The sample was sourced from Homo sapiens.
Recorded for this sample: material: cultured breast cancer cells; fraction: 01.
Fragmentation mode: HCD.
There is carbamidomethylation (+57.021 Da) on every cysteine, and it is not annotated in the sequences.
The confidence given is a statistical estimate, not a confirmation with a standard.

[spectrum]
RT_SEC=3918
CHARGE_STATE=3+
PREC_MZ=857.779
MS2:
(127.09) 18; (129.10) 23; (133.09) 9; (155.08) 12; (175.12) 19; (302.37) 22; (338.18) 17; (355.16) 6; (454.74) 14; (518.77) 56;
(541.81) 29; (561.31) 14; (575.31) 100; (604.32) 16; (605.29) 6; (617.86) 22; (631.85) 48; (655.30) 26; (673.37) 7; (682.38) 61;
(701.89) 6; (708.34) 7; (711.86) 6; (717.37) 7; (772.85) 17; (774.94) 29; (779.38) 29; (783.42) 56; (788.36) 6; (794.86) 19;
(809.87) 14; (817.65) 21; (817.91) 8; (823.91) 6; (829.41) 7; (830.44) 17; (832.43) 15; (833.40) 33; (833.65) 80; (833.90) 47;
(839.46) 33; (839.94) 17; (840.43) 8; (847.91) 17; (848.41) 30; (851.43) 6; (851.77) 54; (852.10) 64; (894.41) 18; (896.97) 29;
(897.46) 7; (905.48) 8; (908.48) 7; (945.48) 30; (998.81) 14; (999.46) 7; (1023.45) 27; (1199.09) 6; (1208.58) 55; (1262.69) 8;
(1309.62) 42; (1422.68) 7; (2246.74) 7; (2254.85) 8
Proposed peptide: RQLFHPEQLITGKEDAANNYAR (confidence 0.90)
Mods: none | Bonds covered: 11 of 21 | Residues whose order the peaks leave open: R1-H5, P6-E7, G12-K13, A17-A21
Peak identities: 175.12 (y1) | 708.34 (y6) | 779.38 (y7) | 894.41 (y8) | 1023.45 (y9) | 1208.58 (y11) | 1309.62 (y12) | 655.30 (y12(2+)) | 1422.68 (y13) | 711.86 (y13(2+)) | 832.43 (y15(2+)) | 945.48 (y17(2+)) | 682.38 (b5) | 908.48 (b7) | 454.74 (b7(2+)) | 518.77 (b8(2+)) | 575.31 (b9(2+)) | 1262.69 (b10) | 631.85 (b10(2+)) | 774.94 (b13(2+)) | 839.46 (b14(2+)) | 896.97 (b15(2+)) | 1199.09 (b21(2+)) | 823.91 (y15-NH3(2+)) | 673.37 (b11-H2O(2+)) | 701.89 (b12-H2O(2+)) | 830.44 (b14-H2O(2+)) | 851.77 (parent-H2O(3+)) | 852.10 (parent-NH3(3+)) | 355.16 (int. PEQ)